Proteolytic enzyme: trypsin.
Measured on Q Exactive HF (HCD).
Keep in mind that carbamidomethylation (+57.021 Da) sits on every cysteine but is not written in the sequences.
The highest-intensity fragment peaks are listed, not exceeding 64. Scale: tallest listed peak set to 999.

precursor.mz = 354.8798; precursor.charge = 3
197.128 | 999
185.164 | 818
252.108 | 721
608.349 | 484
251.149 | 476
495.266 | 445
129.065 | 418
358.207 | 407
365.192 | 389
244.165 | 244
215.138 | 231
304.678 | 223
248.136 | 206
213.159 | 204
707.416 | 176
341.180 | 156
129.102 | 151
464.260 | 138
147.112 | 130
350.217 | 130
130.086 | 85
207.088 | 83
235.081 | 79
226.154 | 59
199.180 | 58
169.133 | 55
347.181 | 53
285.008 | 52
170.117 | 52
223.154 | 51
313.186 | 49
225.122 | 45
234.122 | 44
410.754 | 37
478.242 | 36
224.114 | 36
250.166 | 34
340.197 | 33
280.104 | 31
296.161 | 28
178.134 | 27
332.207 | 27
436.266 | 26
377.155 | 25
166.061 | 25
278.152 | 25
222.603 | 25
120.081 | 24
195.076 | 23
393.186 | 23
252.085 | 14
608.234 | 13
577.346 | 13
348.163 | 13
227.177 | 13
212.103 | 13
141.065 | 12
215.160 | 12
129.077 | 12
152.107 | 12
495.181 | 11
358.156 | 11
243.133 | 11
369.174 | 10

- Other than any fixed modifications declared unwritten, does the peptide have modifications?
  Nope.

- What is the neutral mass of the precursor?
  Evaluating 3 × (m/z − 1.00728) gives 1061.618 Da.

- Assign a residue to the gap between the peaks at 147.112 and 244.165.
  Between the peaks lies a gap of 97.053, matching proline (P), for which the residue mass is 97.053.

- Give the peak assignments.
  129.102 y1-H2O+, 130.086 y1-NH3+, 147.112 y1+, 215.138 a2+, 225.122 b2-H2O+, 226.154 y2-H2O+, 243.133 b2+, 244.165 y2+, 248.136 y4++, 304.678 y5++, 340.197 y3-H2O+, 341.180 y3-NH3+, 350.217 internal VLH, 358.207 y3+, 365.192 internal LHN, 410.754 y7++, 464.260 internal VLHN, 478.242 y4-NH3+, 495.266 y4+, 608.349 y5+, 707.416 y6+

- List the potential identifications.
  {"EIIVLHNPK": "99%"}

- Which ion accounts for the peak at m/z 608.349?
  m/z 608.349 represents y5+, namely the last 5 residues (LHNPK), charge 1+.

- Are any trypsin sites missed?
  No missed cleavages.